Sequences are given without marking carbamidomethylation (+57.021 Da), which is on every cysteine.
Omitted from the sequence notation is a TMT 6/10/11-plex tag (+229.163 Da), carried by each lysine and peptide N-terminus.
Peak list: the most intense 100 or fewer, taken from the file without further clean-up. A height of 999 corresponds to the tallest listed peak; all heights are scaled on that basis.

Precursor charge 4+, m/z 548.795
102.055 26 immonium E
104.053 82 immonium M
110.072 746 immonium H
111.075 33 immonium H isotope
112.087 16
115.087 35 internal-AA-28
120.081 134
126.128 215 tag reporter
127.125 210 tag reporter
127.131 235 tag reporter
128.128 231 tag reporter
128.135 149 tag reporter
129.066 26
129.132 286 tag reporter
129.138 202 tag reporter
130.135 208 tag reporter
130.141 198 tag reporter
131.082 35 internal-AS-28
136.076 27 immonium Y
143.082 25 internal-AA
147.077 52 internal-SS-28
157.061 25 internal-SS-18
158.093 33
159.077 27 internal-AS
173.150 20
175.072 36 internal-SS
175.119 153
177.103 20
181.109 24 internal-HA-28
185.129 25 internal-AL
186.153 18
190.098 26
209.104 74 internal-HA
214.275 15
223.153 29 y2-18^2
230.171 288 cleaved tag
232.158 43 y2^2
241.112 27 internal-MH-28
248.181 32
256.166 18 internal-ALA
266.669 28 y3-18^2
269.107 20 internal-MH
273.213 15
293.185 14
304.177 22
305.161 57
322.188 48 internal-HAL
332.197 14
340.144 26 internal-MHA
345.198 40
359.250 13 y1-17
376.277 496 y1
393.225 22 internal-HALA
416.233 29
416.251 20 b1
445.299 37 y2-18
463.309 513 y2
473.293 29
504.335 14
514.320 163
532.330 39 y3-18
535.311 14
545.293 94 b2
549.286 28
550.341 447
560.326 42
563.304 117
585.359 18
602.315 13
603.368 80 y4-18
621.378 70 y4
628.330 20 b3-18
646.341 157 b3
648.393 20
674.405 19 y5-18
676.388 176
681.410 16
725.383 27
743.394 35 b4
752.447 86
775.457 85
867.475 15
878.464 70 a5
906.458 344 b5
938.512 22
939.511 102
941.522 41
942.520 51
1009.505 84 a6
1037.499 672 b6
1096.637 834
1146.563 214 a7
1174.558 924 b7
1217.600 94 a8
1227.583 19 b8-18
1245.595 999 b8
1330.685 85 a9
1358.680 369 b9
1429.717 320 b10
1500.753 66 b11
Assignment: WETPYMHALAAAASSK - 99%
Modifications: only the fixed ones; Monoisotopic mass: 2191.1502 Da; Source protein: Guanidinoacetate N-methyltransferase (GAMT, Q14353); Residues: 45-60; Observed mass: 2191.151 Da; Order not fixed by the main ion series: A13-S14

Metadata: Organism: Homo sapiens. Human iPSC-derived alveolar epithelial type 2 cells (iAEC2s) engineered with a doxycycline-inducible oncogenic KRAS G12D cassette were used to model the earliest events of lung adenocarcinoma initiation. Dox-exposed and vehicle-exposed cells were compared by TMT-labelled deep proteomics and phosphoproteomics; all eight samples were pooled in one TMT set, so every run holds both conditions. Sample conditions: strain: iPSC line with NKX2-1 GFP and SFTPC tdTomato reporters; material: iPSC-derived alveolar epithelial type 2 cells; genotype: doxycycline-inducible KRAS G12D in AAVS1; extract: whole proteome; tmt mix: doxycycline vs vehicle. The proteins had been digested by trypsin. Acquired on Q Exactive HF-X. Fragment m/z values are singly charged equivalents where a charge could be assigned, and as recorded otherwise.